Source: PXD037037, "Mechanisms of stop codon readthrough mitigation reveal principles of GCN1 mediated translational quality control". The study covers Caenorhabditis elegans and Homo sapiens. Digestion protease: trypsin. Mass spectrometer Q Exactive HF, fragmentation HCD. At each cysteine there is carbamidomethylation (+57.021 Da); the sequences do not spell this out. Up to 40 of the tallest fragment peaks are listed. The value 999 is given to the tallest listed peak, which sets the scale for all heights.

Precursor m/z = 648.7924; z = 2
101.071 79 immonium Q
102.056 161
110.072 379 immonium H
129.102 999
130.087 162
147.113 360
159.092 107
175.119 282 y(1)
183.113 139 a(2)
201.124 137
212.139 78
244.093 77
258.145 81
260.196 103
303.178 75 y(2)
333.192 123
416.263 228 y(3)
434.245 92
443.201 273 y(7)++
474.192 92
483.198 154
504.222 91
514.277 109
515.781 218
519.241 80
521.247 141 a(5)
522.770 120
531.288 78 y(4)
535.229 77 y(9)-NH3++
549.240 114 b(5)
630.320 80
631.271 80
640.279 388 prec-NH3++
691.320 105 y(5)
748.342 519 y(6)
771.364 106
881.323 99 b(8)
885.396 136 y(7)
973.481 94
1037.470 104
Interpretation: (pyro)-QVSNHGCDIQR
Conf.: 99%
Modifications: cyclisation to pyroglutamate on the N-terminus
Monoisotopic mass: 1295.5677 Da
Explained intensity: 45%
Bonds covered: 7 of 10
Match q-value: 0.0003
Measured neutral mass: 1295.570 Da